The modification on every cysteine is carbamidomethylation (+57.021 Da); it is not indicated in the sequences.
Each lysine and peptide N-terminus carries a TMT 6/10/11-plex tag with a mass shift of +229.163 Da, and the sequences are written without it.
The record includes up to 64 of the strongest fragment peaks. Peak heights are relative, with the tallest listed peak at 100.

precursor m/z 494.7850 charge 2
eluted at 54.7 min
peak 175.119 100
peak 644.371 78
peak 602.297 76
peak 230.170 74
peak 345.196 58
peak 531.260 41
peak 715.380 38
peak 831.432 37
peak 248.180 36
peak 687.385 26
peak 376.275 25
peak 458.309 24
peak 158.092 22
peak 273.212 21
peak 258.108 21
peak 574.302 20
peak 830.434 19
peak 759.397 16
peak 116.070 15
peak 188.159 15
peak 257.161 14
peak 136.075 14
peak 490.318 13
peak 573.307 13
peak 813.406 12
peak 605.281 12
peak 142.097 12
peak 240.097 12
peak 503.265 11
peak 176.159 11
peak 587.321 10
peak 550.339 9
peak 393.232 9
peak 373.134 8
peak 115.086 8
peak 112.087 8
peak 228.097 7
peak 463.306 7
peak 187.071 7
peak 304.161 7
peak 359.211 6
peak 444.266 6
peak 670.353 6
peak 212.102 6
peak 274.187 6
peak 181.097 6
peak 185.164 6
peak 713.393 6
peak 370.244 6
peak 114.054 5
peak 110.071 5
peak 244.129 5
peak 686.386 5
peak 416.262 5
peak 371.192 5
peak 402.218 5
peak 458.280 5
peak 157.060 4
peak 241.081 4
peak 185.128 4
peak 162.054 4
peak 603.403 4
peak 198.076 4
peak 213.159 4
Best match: N(+0.98)GEALVR
Confidence in the match: confident
Chemical formula: C39[13C]4H74N11[15N]O14; Theoretical neutral mass: 987.5552 Da; Error: +0.3 ppm; Share of listed intensity explained: 61%; Bonds covered: 6 of 6; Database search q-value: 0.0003; From protein: Epithelial splicing regulatory protein 1 (ESRP1, Q6NXG1); Residues: 266-272; Precursor neutral mass: 987.555 Da; Residues the ladder does not order: none
Ion assignments:
peak 175.119 100 [y(1)]
peak 644.371 78 [y(6)]
peak 602.297 76 [b(4)]
peak 230.170 74 [cleaved tag]
peak 345.196 58 [b(1)]
peak 531.260 41 [b(3)]
peak 715.380 38 [b(5)]
peak 831.432 37 [?]
peak 248.180 36 [?]
peak 687.385 26 [a(5)]
peak 376.275 25 [?]
peak 458.309 24 [y(4)]
peak 158.092 22 [y(1)-NH3]
peak 273.212 21 [?]
peak 258.108 21 [int GEA]
peak 574.302 20 [a(4)]
peak 830.434 19 [?]
peak 759.397 16 [?]
peak 116.070 15 [?]
peak 188.159 15 [?]
peak 257.161 14 [y(2)-NH3]
peak 136.075 14 [?]
peak 490.318 13 [?]
peak 573.307 13 [?]
peak 813.406 12 [?]
peak 605.281 12 [?]
peak 142.097 12 [?]
peak 240.097 12 [int GEA-H2O]
peak 503.265 11 [a(3)]
peak 176.159 11 [?]
peak 587.321 10 [?]
peak 550.339 9 [?]
peak 393.232 9 [?]
peak 373.134 8 [?]
peak 115.086 8 [?]
peak 112.087 8 [R-NH3 immonium]
peak 228.097 7 [?]
peak 463.306 7 [?]
peak 187.071 7 [int GE]
peak 304.161 7 [?]
peak 359.211 6 [?]
peak 444.266 6 [?]
peak 670.353 6 [?]
peak 212.102 6 [?]
peak 274.187 6 [y(2)]
peak 181.097 6 [?]
peak 185.164 6 [int LV-CO]
peak 713.393 6 [?]
peak 370.244 6 [y(3)-NH3]
peak 114.054 5 [?]
peak 110.071 5 [?]
peak 244.129 5 [?]
peak 686.386 5 [?]
peak 416.262 5 [?]
peak 371.192 5 [int GEAL]
peak 402.218 5 [b(2)]
peak 458.280 5 [?]
peak 157.060 4 [?]
peak 241.081 4 [?]
peak 185.128 4 [int AL]
peak 162.054 4 [?]
peak 603.403 4 [?]
peak 198.076 4 [?]
peak 213.159 4 [int LV]

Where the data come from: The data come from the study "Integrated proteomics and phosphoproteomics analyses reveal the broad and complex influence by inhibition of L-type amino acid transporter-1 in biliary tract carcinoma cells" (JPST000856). Organism: Homo sapiens. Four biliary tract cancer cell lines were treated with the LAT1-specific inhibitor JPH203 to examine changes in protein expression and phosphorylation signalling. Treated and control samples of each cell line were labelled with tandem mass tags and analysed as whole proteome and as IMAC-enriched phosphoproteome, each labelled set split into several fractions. Sample details: strain: KKU-213; material: biliary tract cancer cells; extract: whole proteome. The enzyme used for digestion was trypsin. Acquisition instrument: Q Exactive.